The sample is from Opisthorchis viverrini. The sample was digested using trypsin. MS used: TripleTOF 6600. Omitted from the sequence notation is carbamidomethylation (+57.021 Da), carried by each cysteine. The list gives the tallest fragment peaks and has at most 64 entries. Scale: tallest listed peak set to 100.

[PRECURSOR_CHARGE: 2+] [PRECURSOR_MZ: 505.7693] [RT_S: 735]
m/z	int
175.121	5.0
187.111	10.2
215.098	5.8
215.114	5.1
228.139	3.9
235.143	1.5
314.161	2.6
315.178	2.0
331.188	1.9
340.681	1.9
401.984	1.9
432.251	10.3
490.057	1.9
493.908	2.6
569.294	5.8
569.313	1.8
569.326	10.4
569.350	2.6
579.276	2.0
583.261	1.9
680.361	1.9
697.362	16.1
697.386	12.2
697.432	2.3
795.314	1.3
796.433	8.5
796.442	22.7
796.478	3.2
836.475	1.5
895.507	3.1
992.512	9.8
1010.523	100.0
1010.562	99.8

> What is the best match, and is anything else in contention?
DVVQHGSIR, probability 0.99

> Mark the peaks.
{"y1": 175.121, "a2": 187.111, "y6-NH3++": 340.681, "y4": 432.251, "y5": 569.313, "y6-NH3": 680.361, "y6": 697.386, "y7": 796.442, "y8": 895.507}

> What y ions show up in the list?
y1, y4, y5, y6, y7 and y8.

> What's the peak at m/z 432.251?
m/z 432.251: y4, the last 4 residues (GSIR), charge 1+.